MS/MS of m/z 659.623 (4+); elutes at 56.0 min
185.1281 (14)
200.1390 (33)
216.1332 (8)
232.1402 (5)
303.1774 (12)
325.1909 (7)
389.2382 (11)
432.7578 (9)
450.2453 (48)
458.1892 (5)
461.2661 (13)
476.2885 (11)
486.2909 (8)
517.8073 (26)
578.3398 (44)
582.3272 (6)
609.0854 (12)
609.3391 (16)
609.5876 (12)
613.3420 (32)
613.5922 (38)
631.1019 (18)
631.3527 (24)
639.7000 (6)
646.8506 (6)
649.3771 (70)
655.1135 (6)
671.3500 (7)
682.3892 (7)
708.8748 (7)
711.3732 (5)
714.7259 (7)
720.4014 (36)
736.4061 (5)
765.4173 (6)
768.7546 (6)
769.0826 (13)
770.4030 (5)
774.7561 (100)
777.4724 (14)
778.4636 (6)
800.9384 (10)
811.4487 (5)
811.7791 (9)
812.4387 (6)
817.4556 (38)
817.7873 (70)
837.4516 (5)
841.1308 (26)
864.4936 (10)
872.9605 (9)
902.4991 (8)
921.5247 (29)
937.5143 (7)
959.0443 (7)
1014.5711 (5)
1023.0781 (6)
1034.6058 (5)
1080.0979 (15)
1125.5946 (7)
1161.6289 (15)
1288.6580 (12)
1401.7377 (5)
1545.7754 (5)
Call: LAKYNQLLRIEEELGSKAKFAGR selected as M+1
Estimated confidence: strong, 90%
Formula: C118H196N34O34; Calculated mass: 2633.4653 Da; Matched intensity: 82%; From protein: Alpha-enolase (ENO1, P06733); Location: 404-426; Protein's organism: Homo sapiens; Residues whose order the peaks leave open: L8-I10, G22-R23
What each peak is: 185.1281 b2 | 200.1390 internal AK | 216.1332 internal SK | 232.1402 y2 | 303.1774 y3 | 325.1909 y6^2 | 389.2382 y7^2 | 432.7578 y8^2 | 450.2453 y4 | 461.2661 y9^2 | 476.2885 b4 | 517.8073 y10^2 | 578.3398 y5 | 582.3272 y11^2 | 613.3420 y21^4 | 613.5922 y21^4 iso1 | 631.1019 y22^4 | 631.3527 y22^4 iso1 | 639.7000 y17^3 | 646.8506 y12^2 | 649.3771 y6 | 655.1135 precursor-NH3^4 | 682.3892 y18^3 | 711.3732 y13^2 | 720.4014 y19^3 | 774.7561 y20^3 | 777.4724 y7 | 800.9384 b13^2 | 817.4556 y21^3 | 817.7873 y21^3 iso1 | 837.4516 y15-NH3^2 | 841.1308 y22^3 | 902.4991 y16^2 | 921.5247 y9 | 959.0443 y17^2 | 1014.5711 y18-NH3^2 | 1023.0781 y18^2 | 1034.6058 y10 | 1080.0979 y19^2 | 1161.6289 y20^2

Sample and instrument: Organism of origin: Homo sapiens. Sample details: clinical group: rheumatoid arthritis; material: CD14+ monocytes; method: LC-MS/MS Q Exactive. The digestion used trypsin. MS2 fragmentation method: HCD.